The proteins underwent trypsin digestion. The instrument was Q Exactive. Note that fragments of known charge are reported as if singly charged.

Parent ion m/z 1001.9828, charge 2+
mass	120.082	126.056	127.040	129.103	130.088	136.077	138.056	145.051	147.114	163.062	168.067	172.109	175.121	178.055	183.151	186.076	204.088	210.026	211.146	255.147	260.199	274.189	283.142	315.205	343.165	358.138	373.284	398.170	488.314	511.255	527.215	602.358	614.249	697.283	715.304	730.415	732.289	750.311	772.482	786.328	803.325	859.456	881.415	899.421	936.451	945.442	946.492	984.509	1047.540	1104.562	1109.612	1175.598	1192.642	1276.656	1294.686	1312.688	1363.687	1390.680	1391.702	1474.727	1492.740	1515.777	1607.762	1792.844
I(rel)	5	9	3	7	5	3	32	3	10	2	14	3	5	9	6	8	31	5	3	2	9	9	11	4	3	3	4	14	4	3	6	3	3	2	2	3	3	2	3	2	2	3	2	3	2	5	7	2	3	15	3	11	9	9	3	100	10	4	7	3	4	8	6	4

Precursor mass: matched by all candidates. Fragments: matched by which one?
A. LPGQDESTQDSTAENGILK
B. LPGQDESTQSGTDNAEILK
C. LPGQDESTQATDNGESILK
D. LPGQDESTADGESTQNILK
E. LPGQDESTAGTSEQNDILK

E, sequence LPGQDESTAGTSEQNDILK. b and y ion matches: 13 for A, 13 for B, 13 for C, 14 for D and 20 for E.

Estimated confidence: 0.99
What each peak is: y1 +K = 147.114; y2 +L = 260.199; y3 +I = 373.284; y4 +D = 488.314; y5 +N = 602.358; y6 +Q = 730.415; y7 +E = 859.456; y8 +S = 946.492; y9 +T = 1047.540; y10 +G = 1104.562; y11 +A = 1175.598; y12 +T = 1276.656; y13 +S = 1363.687; y14 +E = 1492.740; y15 +D = 1607.762; y17 +GQ = 1792.844; y18^2+ +P = 945.442; b2 +LP = 211.146; b5 +GQD = 511.255; b9 = 899.421; y1-H2O = 129.103; y1-NH3 = 130.088; y14-H2O = 1474.727; y18-H2O^2+ = 936.451; b9-H2O = 881.415; a2 = 183.151; PGQ internal = 283.142; NDI internal = 343.165; QND internal = 358.138; PGQD internal = 398.170; PGQDE internal = 527.215; PGQDES internal = 614.249